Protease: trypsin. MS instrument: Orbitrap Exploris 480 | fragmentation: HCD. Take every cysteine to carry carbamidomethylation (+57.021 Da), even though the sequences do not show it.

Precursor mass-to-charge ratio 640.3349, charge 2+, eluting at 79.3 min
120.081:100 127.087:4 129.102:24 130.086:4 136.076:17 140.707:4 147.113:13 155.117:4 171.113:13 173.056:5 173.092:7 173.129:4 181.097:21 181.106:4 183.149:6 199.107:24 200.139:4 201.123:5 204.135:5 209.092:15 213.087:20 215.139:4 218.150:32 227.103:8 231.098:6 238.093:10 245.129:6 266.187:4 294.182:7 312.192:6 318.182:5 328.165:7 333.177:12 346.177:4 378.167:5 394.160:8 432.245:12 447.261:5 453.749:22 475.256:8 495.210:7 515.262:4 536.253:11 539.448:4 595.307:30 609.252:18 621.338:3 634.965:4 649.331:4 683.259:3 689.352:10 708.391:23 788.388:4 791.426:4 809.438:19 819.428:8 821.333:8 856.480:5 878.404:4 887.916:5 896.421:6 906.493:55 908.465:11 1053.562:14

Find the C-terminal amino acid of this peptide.
Lysine (K)

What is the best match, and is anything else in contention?
EPFPTIYVDAK (high, 99%)

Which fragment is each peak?
147.113 y1
218.150 y2
333.177 y3
432.245 y4
595.307 y5
708.391 y6
809.438 y7
906.493 y8
453.749 y8^2
1053.562 y9
227.103 b2
129.102 y1-18
130.086 y1-17
200.139 y2-18
201.123 y2-17
791.426 y7-18
209.092 b2-18
199.107 a2
346.177 a3
215.139 int(TI)
245.129 int(PF)
294.182 int(PTI-18)
312.192 int(PTI)
378.167 int(YVD)
475.256 int(PTIY)
689.352 int(PTIYVD)
120.081 imm F
136.076 imm Y